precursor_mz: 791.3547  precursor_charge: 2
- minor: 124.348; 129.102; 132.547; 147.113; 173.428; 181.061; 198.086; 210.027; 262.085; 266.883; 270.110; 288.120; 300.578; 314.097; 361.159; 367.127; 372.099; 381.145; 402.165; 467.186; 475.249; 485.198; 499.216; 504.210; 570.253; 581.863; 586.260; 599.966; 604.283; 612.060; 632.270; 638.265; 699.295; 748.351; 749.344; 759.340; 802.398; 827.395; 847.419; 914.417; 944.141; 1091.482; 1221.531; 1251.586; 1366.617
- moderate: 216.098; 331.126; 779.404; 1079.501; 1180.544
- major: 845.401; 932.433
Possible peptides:
1. SQDATFSPGSEQAEK (confidence 0.99)
Modifications: none | Chemical formula: C65H100N18O28 | Error: -0.4 ppm | Intensity explained: 69% | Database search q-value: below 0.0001 | From protein: Zinc finger C3HC-type protein 1 (ZC3HC1, Q86WB0) | Residues: 329-343 | Organism: Homo sapiens | Measured neutral mass: 1580.695 Da | Order not fixed by the main ion series: S1-Q2, G9-E11, Q12-E14
Peak labels: 147.113: y1 +K | 475.249: y4 +QAE | 748.351: y7 +GSE | 845.401: y8 +P | 932.433: y9 +S | 1079.501: y10 +F | 1180.544: y11 +T | 1251.586: y12 +A | 1366.617: y13 +D | 216.098: b2 +SQ | 331.126: b3 +D | 402.165: b4 +A | 129.102: y1-H2O | 827.395: y8-H2O | 914.417: y9-H2O | 198.086: b2-H2O | 314.097: b3-NH3 | 485.198: b5-H2O | 632.270: b6-H2O | 270.110: int(DAT-H2O) | 288.120: int(DAT) | 499.216: int(PGSEQ) | 570.253: int(PGSEQA)

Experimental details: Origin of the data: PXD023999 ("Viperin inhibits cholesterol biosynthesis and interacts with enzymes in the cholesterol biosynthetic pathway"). The sample material stems from Homo sapiens. Recorded for this sample: strain: HEK293T; material: cells; genotype: 3x-FLAG-viperin overexpression; treatment: anti-FLAG pull-down; extract: anti-FLAG immunoprecipitation. Digest: trypsin. The fragmentation method was HCD, and the measurements were made on Orbitrap Fusion.